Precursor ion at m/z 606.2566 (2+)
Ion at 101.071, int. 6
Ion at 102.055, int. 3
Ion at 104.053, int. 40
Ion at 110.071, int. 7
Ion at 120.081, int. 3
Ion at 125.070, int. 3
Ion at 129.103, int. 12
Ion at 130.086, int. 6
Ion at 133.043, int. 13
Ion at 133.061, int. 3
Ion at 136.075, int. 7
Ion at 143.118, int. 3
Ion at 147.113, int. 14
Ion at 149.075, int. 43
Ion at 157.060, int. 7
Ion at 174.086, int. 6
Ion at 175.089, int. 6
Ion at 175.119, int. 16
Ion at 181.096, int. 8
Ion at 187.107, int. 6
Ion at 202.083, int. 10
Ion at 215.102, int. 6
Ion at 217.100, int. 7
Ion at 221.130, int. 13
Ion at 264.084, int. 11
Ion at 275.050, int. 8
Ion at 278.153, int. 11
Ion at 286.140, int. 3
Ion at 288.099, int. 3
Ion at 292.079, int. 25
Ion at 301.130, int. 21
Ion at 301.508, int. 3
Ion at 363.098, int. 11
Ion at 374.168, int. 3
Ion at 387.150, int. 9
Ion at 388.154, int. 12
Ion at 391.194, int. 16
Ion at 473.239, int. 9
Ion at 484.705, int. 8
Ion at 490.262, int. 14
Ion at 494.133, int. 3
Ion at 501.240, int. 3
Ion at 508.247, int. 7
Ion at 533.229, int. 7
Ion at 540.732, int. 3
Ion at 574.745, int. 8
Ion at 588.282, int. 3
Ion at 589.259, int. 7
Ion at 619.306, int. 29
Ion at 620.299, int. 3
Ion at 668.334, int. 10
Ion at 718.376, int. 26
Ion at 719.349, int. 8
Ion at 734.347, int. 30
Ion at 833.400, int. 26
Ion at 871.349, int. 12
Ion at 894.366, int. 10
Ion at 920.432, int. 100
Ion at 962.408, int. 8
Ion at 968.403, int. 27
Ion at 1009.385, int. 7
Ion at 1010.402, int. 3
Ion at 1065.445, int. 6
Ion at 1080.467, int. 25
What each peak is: 175.119 (y_1 +R), 391.194 (y_3 +SE), 490.262 (y_4 +V), 619.306 (y_5 +E), 718.376 (y_6 +V), 833.400 (y_7 +D), 920.432 (y_8 +S), 1080.467 (y_9 +C(+57.02)), 540.732 (y_9^2), 292.079 (b_2 +MC(+57.02)), 494.133 (b_4 +SD), 374.168 (y_3-NH3), 473.239 (y_4-NH3), 264.084 (a_2), 187.107 (internal VS), 215.102 (internal DV), 363.098 (internal C(+57.02)SD), 102.055 (imm. E), 104.053 (imm. M), 133.043 (imm. C(cam))
Match: MC(+57.02)SDVEVSER (secure)
Chemical formula: C46H78N14O20S2
Monoisotopic mass: 1210.4958 Da
Error: +2.3 ppm
Share of listed intensity explained: 49%
Backbone bonds with an ion: 8 of 9
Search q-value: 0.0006
Protein match: BRCA1-A complex subunit Abraxas 1 (ABRAXAS1, Q5ZHS0)
Protein's organism: Gallus gallus
Observed mass: 1210.499 Da

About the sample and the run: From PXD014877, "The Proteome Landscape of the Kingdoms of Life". Recorded for this sample: organism: Gallus gallus; fraction: high-pH fraction 7. The protease used was trypsin. MS instrument: Q Exactive | fragmentation: HCD.